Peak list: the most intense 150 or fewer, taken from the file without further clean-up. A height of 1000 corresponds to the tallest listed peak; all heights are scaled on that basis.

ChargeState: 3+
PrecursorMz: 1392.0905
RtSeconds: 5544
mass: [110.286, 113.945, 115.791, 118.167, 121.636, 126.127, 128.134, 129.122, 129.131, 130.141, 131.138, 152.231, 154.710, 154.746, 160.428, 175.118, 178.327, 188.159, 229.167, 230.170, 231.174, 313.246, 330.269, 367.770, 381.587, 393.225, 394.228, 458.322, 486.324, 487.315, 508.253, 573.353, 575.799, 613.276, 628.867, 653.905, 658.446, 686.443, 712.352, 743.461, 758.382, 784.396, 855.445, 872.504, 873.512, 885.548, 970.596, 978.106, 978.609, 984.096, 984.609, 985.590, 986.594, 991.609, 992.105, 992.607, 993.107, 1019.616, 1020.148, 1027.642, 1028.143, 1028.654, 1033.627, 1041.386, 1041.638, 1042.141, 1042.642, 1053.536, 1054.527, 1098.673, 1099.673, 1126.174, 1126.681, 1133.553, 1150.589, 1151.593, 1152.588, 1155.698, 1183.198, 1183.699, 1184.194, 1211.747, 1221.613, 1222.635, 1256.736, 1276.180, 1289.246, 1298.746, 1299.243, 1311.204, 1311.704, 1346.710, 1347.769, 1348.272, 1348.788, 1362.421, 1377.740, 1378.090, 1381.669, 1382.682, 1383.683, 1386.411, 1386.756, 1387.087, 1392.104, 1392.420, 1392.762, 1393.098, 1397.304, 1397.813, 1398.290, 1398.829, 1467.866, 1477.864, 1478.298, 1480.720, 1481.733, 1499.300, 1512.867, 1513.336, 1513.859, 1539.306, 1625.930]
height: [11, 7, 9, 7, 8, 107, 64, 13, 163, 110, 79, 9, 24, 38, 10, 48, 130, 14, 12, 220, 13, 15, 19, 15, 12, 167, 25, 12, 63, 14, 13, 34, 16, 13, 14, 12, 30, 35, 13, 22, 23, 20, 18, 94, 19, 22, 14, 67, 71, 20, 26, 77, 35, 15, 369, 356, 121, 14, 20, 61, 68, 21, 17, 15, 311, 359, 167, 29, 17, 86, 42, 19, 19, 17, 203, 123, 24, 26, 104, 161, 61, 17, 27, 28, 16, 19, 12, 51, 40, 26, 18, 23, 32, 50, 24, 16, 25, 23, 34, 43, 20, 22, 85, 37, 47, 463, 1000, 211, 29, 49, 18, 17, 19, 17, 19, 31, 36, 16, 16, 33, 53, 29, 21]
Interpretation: (tmt)-KQSLGELIGTLNAAK(tmt)VPADTEVVC(cam)APPTAYIDFAR (prob. 0.60); alternatively K(tmt)QSLGELIGTLNAAK(tmt)VPADTEVVC(cam)APPTAYIDFAR (prob. 0.35)
From protein: Triosephosphate isomerase (TPI1, P60174) | Neutral mass: 4173.250 Da
Ion assignments (first sequence): 992.105 (b15²⁺), 1042.141 (b16²⁺ 13C), 992.607 (b15²⁺ 13C), 1041.638 (b16²⁺), 230.170 (tag ion), 1150.589 (y10), 1042.642 (b16²⁺ 13C2), 393.225 (y3), 129.131 (tag reporter), 1183.699 (b19²⁺ 13C), 1151.593 (y10 13C), 993.107 (b15²⁺ 13C2), 130.141 (tag reporter), 126.127 (tag reporter), 1183.198 (b19²⁺), 872.504 (b6), 1098.673 (b8), 1386.756 (prec-NH3³⁺ 13C), 131.138 (tag reporter), 985.590 (b7), 128.134 (tag reporter), 486.324 (b2), 1184.194 (b19²⁺ 13C2), 1348.272 (b22²⁺ 13C), 1397.813 (b23²⁺ 13C), 175.118 (y1), 1382.682 (y12 13C), 1099.673 (b8 13C), 1387.087 (prec-NH3³⁺ 13C2), 1481.733 (y13 13C), 986.594 (b7 13C), 686.443 (b4), 1381.669 (y12), 573.353 (b3), 1347.769 (b22²⁺), 1480.720 (y13), 658.446 (a4), 1053.536 (y9), 1397.304 (b23²⁺), 1221.613 (y11), 1155.698 (b9), 394.228 (y3 13C), 1152.588 (y10 13C2), 1386.411 (prec-NH3³⁺), 743.461 (b5), 1625.930 (b14), 1383.683 (y12 13C2), 784.396 (y6), 330.269 (a1), 873.512 (b6 13C), 855.445 (y7), 1133.553 (y10-NH3), 575.799 (y10²⁺), 1512.867 (b25²⁺), 1256.736 (b10), 628.867 (b10²⁺), 231.174 (tag ion 13C), 508.253 (y4), 1289.246 (b21-H2O²⁺), 458.322 (a2)

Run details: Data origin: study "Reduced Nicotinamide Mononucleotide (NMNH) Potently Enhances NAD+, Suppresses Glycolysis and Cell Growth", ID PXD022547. Derived from Homo sapiens. Sample details: material: cultured cells. Peptides were produced with trypsin as the protease. Instrument = Orbitrap Fusion Lumos; fragmentation = HCD.